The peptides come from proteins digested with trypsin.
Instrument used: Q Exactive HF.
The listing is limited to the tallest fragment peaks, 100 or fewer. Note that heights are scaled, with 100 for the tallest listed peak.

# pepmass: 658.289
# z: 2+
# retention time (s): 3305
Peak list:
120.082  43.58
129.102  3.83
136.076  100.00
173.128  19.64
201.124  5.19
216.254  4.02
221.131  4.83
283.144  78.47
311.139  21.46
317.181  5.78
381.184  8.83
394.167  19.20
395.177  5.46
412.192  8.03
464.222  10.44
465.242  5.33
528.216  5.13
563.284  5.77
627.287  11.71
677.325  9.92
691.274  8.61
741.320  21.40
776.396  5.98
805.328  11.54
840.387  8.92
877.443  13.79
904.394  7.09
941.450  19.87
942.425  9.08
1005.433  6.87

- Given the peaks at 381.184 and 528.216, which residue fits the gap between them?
  The interval measures 147.032 and matches methionine (M) with oxidation, residue mass 147.035.

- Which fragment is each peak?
  imm. F at 120.082 | y1-H2O at 129.102 | imm. Y at 136.076 | internal-TV-CO at 173.128 | internal-TV at 201.124 | a2 at 283.144 | b2 at 311.139 | y3-CH4SO at 317.181 | y3 at 381.184 | y6-H2O²⁺ at 394.167 | b3 at 412.192 | y4-CH4SO at 464.222 | y4 at 528.216 | y5-CH4SO at 627.287 | y5 at 691.274 | y6-CH4SO at 741.320 | y6 at 805.328 | y7 at 904.394 | y8 at 1005.433

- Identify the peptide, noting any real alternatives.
    YFTVNYM[+15.9949]M[+15.9949]SK: high

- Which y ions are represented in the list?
  y3, y4, y5, y6, y7 and y8.

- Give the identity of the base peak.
  At m/z 136.076 the ion is imm. Y, which denotes the immonium ion of tyrosine.

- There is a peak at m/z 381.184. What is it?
  The signal at m/z 381.184 is annotated y3: the last 3 residues (MSK), charge 1+.

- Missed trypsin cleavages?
  Missed cleavages: none.